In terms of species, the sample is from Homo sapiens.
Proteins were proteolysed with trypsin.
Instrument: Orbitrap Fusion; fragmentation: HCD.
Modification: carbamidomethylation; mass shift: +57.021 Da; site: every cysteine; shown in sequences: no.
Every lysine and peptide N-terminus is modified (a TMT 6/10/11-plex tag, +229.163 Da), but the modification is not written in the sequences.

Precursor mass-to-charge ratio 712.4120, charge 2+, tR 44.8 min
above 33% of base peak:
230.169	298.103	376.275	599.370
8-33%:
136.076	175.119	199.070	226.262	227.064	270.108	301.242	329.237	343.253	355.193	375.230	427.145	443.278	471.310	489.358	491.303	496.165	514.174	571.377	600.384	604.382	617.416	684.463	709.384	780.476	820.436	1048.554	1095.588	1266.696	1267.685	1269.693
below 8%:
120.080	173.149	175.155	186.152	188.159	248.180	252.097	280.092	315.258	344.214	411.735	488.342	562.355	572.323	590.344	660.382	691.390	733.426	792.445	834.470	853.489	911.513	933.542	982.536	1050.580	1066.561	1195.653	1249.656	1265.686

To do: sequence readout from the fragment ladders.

Neutral precursor mass: 1422.809 Da, from m/z 712.4120 at charge 2+.

y series (read from the C-terminus; start 19.018, water plus a proton):
y1 376.275: +357.257 = K(+229.16)
y2 491.303: +115.028 = D
y3 604.382: +113.079 = L/I
y4 733.426: +129.044 = E
y5 834.470: +101.044 = T
y7 1095.588: +261.118 = perhaps F + N (order unknown)
Intact peptide (MH+) less the final y ion: 328.23 = V with the terminal +229.16

b ladder, read from the N-terminal end, beginning with a proton (1.007):
b1 329.237: +328.230 = V with the terminal +229.16
b2 443.278: +114.041 = N
b3 590.344: +147.066 = F
b4 691.390: +101.046 = T
b5 820.436: +129.046 = E
b7 1048.554: +228.118 = perhaps D + L/I, or E + V (order unknown)
Beyond the last b ion, up to the whole peptide (MH+, less water): 357.25 = K(+229.16)

The matched peptide is VNFTEIDK, calculated mass 1422.812 Da. Note that the steps do not separate L from I.

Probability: 0.99
Assigned peaks: tag ion at 230.169, y1 at 376.275, a1 at 301.242, b1 at 329.237, b2 at 443.278, b7 at 1048.554, b5 at 820.436, y7 at 1095.588, y2 at 491.303, y3 at 604.382, y5 at 834.470, b3 at 590.344, y4 at 733.426, b4 at 691.390, a3 at 562.355, a5 at 792.445, b6 at 933.542, Imm-F at 120.080